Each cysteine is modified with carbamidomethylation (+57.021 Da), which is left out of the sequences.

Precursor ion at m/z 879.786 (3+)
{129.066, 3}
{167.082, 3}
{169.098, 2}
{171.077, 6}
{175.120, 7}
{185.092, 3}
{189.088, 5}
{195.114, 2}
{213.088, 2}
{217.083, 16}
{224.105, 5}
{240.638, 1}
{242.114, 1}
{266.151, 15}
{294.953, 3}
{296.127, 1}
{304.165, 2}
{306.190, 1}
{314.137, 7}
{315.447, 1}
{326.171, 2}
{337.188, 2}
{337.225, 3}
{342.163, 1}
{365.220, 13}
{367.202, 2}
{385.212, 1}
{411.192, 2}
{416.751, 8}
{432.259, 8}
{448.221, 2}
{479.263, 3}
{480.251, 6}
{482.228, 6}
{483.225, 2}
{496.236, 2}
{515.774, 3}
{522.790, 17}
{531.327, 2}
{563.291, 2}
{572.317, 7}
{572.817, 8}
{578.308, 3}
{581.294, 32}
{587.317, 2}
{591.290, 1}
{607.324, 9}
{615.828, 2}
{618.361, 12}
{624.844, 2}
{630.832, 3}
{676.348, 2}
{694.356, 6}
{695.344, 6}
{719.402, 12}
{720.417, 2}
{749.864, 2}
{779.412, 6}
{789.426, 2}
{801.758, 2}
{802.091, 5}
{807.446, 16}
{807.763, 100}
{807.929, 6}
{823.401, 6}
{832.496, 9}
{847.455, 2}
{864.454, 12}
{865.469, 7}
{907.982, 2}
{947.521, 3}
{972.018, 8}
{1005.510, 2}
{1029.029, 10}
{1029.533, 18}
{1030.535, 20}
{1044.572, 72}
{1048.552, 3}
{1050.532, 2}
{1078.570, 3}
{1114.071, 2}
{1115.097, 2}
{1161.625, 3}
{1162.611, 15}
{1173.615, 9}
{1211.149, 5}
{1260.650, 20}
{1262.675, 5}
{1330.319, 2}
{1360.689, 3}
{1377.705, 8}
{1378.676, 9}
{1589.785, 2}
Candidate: TDPPAVNGASLGPSISEPDLTSVKER (99%)
PTMs: none
Elemental formula: C112H185N31O42
Monoisotopic mass: 2636.3293 Da
Intensity explained: 77%
Bond coverage: 21 of 25
Taxon: Homo sapiens
Interpreted peaks: y1 (175.120), y2 (304.165), y3 (432.259), y4 (531.327), y5 (618.361), y6 (719.402), y7 (832.496), y7++ (416.751), y8 (947.521), y9 (1044.572), y9++ (522.790), y10 (1173.615), y10++ (587.317), y11 (1260.650), y11++ (630.832), y14++ (779.412), y15++ (807.929), y16++ (864.454), y17++ (907.982), y19++ (972.018), y20++ (1029.029), y21++ (1078.570), y22++ (1114.071), y23++ (1162.611), y24++ (1211.149), y24+++ (807.763), b2 (217.083), b3 (314.137), b4 (411.192), b5 (482.228), b6 (581.294), b7 (695.344), b9 (823.401), b15 (1377.705), y10-H2O++ (578.308), b3-H2O (296.127), b6-H2O (563.291), b11-H2O (1005.510), b15-NH3 (1360.689), a2 (189.088), GA internal (129.066), PS-H2O internal (167.082), PA internal (169.098), PS internal (185.092), PP internal (195.114), DP internal (213.088), GPS-H2O internal (224.105), GPS internal (242.114), PPA internal (266.151), PDL internal (326.171), PPAV internal (365.220), PSIS internal (385.212), PPAVN internal (479.263), y20++ M+1 (1029.533)

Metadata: Sample organism: Homo sapiens. The protein sample was treated with trypsin for digestion. Frag. method: HCD.